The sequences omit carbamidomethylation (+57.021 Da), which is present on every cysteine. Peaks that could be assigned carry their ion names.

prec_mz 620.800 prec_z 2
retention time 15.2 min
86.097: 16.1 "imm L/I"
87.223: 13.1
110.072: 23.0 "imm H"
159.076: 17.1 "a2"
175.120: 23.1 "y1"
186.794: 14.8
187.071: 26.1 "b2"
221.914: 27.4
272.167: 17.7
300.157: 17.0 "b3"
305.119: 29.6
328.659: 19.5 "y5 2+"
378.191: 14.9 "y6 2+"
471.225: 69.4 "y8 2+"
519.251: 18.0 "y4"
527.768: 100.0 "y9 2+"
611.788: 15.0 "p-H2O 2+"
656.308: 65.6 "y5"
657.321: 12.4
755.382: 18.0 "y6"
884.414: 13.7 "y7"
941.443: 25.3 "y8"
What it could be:
#1 GELGEVHETNR (confidence 0.99)
Elemental formula: C50H81N17O20
Theoretical neutral mass: 1239.5844 Da
Intensity explained: 81%
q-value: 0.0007
Protein match: type I protein arginine methyltransferase (PSYICH_LOCUS11237, A0A9P0D1L1)
Organism: Psylliodes chrysocephalus
Observed mass: 1239.585 Da

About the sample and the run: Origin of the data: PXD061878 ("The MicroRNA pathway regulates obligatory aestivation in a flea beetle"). Sample source (organism): Psylliodes chrysocephalus. Sample conditions: material: whole body, adult females (pool of 4). The digesting enzyme was trypsin. Measured on Q Exactive (HCD).